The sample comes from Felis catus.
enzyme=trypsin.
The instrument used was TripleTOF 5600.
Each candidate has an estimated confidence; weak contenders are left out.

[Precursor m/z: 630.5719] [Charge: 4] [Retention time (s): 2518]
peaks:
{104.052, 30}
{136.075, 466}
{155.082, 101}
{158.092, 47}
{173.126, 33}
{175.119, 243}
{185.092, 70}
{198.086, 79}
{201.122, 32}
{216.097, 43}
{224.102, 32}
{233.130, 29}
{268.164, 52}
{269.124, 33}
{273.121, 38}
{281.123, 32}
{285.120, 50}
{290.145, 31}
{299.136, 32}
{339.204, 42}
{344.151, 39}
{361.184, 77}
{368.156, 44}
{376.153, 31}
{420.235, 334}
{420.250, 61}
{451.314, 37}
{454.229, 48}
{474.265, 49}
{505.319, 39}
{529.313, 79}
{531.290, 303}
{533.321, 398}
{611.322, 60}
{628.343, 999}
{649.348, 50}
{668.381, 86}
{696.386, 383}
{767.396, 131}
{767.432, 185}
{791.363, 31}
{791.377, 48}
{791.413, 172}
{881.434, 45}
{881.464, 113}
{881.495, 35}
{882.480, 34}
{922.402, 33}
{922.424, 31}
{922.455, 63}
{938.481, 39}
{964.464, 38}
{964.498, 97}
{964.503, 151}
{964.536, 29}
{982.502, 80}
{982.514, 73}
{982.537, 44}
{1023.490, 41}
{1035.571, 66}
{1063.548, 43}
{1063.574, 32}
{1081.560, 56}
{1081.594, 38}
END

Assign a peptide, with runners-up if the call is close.
- [iTRAQ8plex]-DLYANTVLSGGTTMYPGIADR [firm]

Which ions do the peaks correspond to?
175.119 [y1]; 290.145 [y2]; 361.184 [y3]; 474.265 [y4]; 531.290 [y5]; 628.343 [y6]; 791.413 [y7]; 922.455 [y8]; 1023.490 [y9]; 420.235 [b1]; 533.321 [b2]; 696.386 [b3]; 767.432 [b4]; 881.464 [b5]; 982.514 [b6]; 1081.594 [b7]; 158.092 [y1-NH3]; 273.121 [y2-NH3]; 344.151 [y3-NH3]; 611.322 [y6-NH3]; 964.503 [b6-H2O]; 1063.574 [b7-H2O]; 505.319 [a2]; 668.381 [a3]; 155.082 [internal PG]; 198.086 [internal NT-H2O]; 201.122 [internal TV]; 216.097 [internal NT]; 268.164 [internal PGI]; 339.204 [internal PGIA]; 454.229 [internal PGIAD]; 104.052 [imm(M)]; 136.075 [imm(Y)]

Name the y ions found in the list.
y1, y2, y3, y4, y5, y6, y7, y8 and y9.